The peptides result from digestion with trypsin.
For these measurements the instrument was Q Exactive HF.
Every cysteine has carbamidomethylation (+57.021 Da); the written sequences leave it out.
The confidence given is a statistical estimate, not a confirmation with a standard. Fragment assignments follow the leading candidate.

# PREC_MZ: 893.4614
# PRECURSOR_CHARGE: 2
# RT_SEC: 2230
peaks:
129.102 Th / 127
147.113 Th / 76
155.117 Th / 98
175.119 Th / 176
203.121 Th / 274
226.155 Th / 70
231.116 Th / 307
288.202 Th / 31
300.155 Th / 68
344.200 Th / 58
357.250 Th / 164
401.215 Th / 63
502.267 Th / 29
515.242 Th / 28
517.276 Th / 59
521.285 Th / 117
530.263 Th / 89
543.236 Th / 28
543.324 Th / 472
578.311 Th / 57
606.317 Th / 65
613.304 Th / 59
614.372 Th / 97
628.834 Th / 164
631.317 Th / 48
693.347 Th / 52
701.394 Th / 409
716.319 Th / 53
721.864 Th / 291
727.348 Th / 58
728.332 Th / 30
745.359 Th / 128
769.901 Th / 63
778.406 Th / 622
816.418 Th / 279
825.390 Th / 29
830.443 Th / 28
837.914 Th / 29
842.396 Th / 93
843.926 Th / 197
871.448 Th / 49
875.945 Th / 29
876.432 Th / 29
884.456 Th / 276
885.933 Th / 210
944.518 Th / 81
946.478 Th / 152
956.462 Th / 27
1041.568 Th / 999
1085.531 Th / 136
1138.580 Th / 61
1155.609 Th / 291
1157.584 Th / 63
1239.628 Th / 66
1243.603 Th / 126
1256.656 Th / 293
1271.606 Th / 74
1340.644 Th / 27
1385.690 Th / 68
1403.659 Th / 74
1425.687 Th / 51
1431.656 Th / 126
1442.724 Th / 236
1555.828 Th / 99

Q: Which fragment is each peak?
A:
| m/z | ion |
|---|---|
| 175.119 | y1 +R |
| 288.202 | y2 +I |
| 543.324 | y5 +PGT |
| 614.372 | y6 +A |
| 701.394 | y7 +S |
| 816.418 | y8 +D |
| 944.518 | y9 +K |
| 1041.568 | y10 +P |
| 521.285 | y10(2+) |
| 1155.609 | y11 +N |
| 578.311 | y11(2+) |
| 1256.656 | y12 +T |
| 628.834 | y12(2+) |
| 1385.690 | y13 +E |
| 693.347 | y13(2+) |
| 1442.724 | y14 +G |
| 721.864 | y14(2+) |
| 1555.828 | y15 +L |
| 778.406 | y15(2+) |
| 843.926 | y16(2+) +M |
| 231.116 | b2 +VM |
| 344.200 | b3 +L |
| 401.215 | b4 +G |
| 530.263 | b5 +E |
| 631.317 | b6 +T |
| 745.359 | b7 +N |
| 842.396 | b8 +P |
| 1085.531 | b10 +KD |
| 1243.603 | b12 +SA |
| 1340.644 | b13 +P |
| 1138.580 | y11-NH3 |
| 1239.628 | y12-NH3 |
| 1425.687 | y14-NH3 |
| 769.901 | y15-NH3(2+) |
| 613.304 | b6-H2O |
| 727.348 | b7-H2O |
| 728.332 | b7-NH3 |
| 825.390 | b8-NH3 |
| 203.121 | a2 |
| 502.267 | a5 |
| 884.456 | precursor-H2O(2+) |
| 226.155 | int. PK |
| 300.155 | int. LGE |

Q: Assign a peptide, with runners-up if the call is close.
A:
1. VMLGETNPKDSAPGTIR (99%)

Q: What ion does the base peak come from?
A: The m/z 1041.568 peak is y10, meaning the last 10 residues (PKDSAPGTIR), charge 1+.

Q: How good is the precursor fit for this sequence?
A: By calculation the m/z is 893.4618, which means an error of -0.5 ppm.

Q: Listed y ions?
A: y1, y2, y5, y6, y7, y8, y9, y10, y11, y12, y13, y14, y15 and y16.

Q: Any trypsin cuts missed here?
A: 1, C-terminal to K9.